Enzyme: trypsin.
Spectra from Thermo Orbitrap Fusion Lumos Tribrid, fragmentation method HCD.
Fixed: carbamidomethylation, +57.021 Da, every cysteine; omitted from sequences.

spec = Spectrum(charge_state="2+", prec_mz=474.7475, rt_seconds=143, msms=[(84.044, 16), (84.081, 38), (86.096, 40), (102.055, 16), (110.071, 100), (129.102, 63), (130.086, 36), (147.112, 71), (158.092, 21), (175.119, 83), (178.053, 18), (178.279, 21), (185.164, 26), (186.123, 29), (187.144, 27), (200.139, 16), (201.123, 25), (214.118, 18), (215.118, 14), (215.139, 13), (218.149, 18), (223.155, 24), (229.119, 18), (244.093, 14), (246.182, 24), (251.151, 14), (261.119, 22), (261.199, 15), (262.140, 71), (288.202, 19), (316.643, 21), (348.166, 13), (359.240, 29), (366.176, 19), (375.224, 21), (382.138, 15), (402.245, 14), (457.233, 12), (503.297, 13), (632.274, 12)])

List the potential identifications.
1. HLDHEVAK [high, 98%]

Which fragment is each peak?
m/z 110.071: imm. H
m/z 147.112: y1
m/z 129.102: y1-H2O
m/z 86.096: imm. L/I
m/z 84.081: imm. K-NH3
m/z 130.086: y1-NH3
m/z 201.123: y2-NH3
m/z 223.155: a2
m/z 316.643: b5^2
m/z 366.176: b3
m/z 218.149: y2
m/z 102.055: imm. E
m/z 200.139: y2-H2O
m/z 84.044: imm. E-H2O
m/z 382.138: internal-DHE
m/z 251.151: b2
m/z 215.118: y4-NH3^2
m/z 348.166: b3-H2O
m/z 632.274: b5

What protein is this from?
Angiopoietin-related protein 4 (ANGPTL4, Q9BY76), residues 151 to 158.

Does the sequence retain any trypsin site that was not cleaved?
Missed cleavages: none.

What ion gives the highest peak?
Identity of m/z 110.071: imm. H - the immonium ion of histidine.

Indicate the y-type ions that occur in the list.
y1 and y2.